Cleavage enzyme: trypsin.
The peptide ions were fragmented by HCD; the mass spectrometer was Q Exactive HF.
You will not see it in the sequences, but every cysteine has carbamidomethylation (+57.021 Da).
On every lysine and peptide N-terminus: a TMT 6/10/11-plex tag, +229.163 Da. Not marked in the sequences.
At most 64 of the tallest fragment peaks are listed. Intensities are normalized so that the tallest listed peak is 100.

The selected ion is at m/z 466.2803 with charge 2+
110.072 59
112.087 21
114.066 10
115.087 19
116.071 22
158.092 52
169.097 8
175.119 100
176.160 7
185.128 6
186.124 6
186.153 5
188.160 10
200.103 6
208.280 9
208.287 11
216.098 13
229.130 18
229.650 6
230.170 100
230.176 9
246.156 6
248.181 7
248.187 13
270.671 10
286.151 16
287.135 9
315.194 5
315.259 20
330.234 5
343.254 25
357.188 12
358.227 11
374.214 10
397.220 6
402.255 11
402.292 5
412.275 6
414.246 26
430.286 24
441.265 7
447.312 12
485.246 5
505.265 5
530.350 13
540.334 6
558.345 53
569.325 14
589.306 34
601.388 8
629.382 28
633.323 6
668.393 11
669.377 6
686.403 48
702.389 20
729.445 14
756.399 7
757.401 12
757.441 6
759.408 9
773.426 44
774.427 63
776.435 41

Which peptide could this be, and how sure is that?
* LSQAGAR, firm

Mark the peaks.
175.119 y1, 246.156 y2, 374.214 y4, 589.306 y6, 343.254 b1, 430.286 b2, 558.345 b3, 629.382 b4, 686.403 b5, 757.441 b6, 158.092 y1-17, 229.130 y2-17, 286.151 y3-17, 357.188 y4-17, 485.246 y5-17, 412.275 b2-18, 540.334 b3-18, 668.393 b5-18, 669.377 b5-17, 315.259 a1, 402.292 a2, 530.350 a3, 601.388 a4, 729.445 a6, 200.103 int QA, 216.098 int SQ, 287.135 int SQA, 112.087 Imm-R-17, 230.170 tag ion

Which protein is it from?
DNA dC->dU-editing enzyme APOBEC-3F (APOBEC3F, Q8IUX4), residues 137 to 143; number of other genes with the same peptide: 1.

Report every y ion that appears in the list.
y1, y2, y4 and y6.

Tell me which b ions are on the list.
b1, b2, b3, b4, b5 and b6.

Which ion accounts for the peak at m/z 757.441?
m/z 757.441 = b6; the first 6 residues (LSQAGA), charge 1+.